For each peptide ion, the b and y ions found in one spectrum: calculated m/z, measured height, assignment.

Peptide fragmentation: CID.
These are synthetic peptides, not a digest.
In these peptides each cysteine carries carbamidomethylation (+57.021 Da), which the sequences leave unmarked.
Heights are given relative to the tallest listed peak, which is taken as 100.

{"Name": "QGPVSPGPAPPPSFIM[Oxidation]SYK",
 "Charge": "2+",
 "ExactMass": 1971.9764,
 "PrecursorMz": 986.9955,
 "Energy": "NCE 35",
 "ms2": {"310.176": [1, "y2+"],"382.208": [3, "b4+"],"397.208": [4, "y3+"],"469.241": [11, "b5+"],"544.244": [4, "y4+"],"591.797": [6, "y10++"],"623.315": [3, "b7+"],"627.315": [2, "y11++"],"657.328": [4, "y5+"],"675.842": [2, "y12++"],"704.352": [2, "y13++"],"720.367": [5, "b8+"],"752.879": [91, "y14++"],"791.405": [29, "b9+"],"796.395": [35, "y15++"],"804.396": [5, "y6+"],"845.929": [3, "y16++"],"888.457": [3, "b10+"],"891.428": [3, "y7+"],"894.455": [26, "y17++"],"922.966": [6, "y18++"],"1082.563": [1, "b12+"],"1085.534": [9, "y9+"],"1169.595": [2, "b13+"],"1182.586": [100, "y10+"],"1253.623": [3, "y11+"],"1316.663": [2, "b14+"],"1350.676": [16, "y12+"],"1407.698": [5, "y13+"],"1429.747": [3, "b15+"],"1504.750": [60, "y14+"],"1576.783": [2, "b16+"],"1591.782": [11, "y15+"]}}

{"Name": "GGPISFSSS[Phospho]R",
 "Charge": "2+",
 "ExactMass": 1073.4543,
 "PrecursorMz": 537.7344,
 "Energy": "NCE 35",
 "ms2": {"175.119": [3, "y1+"],"212.103": [14, "b3+"],"325.187": [25, "b4+"],"342.117": [4, "y2+"],"375.645": [1, "y6++"],"412.219": [30, "b5+"],"429.149": [8, "y3+"],"432.187": [26, "y7++"],"480.713": [80, "y8++"],"509.224": [5, "y9++"],"516.181": [38, "y4+"],"559.287": [15, "b6+"],"646.320": [14, "b7+"],"663.250": [55, "y5+"],"733.352": [6, "b8+"],"750.282": [100, "y6+"],"863.366": [5, "y7+"],"960.419": [3, "y8+"]}}

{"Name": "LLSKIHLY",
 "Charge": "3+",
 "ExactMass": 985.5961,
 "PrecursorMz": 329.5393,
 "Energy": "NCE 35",
 "ms2": {"182.081": [10, "y1+"],"227.175": [15, "b2+"],"273.158": [2, "y4++"],"295.165": [4, "y2+"],"314.207": [9, "b3+"],"346.726": [2, "b6++"],"380.721": [89, "y6++"],"403.268": [3, "b7++"],"432.224": [2, "y3+"],"437.263": [100, "y7++"],"442.302": [2, "b4+"],"545.308": [2, "y4+"]}}

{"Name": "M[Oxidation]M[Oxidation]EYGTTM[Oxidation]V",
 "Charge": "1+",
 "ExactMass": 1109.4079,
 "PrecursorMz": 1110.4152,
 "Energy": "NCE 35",
 "ms2": {"366.169": [5, "y3+"],"424.121": [22, "b3+"],"467.217": [4, "y4+"],"524.238": [15, "y5+"],"587.184": [87, "b4+"],"644.205": [23, "b5+"],"687.302": [100, "y6+"],"745.253": [48, "b6+"],"816.344": [37, "y7+"],"846.301": [53, "b7+"],"963.380": [4, "y8+"],"993.336": [74, "b8+"]}}